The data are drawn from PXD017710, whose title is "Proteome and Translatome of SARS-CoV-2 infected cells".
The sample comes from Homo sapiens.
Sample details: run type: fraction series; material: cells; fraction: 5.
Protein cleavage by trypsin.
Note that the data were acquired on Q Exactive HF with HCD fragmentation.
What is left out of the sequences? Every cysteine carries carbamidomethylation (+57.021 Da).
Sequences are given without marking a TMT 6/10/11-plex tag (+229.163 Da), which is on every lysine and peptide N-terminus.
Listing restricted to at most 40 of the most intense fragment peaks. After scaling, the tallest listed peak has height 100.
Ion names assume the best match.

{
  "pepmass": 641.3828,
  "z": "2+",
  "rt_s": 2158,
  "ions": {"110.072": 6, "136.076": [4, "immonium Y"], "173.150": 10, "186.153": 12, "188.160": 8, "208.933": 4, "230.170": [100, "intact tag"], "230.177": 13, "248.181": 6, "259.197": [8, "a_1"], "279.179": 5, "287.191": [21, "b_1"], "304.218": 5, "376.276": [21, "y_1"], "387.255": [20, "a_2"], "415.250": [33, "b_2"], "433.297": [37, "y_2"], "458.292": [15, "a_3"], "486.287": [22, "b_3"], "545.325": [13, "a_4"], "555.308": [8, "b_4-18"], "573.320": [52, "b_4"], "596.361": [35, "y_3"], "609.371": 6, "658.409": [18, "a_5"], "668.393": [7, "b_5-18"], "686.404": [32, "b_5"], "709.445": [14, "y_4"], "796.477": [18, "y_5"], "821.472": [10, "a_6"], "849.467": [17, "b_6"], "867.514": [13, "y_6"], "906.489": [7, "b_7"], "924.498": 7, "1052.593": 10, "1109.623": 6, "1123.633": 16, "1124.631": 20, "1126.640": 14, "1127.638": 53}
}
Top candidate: GQASLYGK 0.99
Modified residues: only the fixed ones
Formula: C52[13C]8H98N12[15N]2O16
Error: +1.3 ppm
Explained intensity: 73%
Bonds covered: 7 of 7
Source protein: SWI/SNF complex subunit SMARCC1 (SMARCC1, Q92922)
Residues: 347-354
Protein's organism: Homo sapiens
Measured neutral mass: 1280.751 Da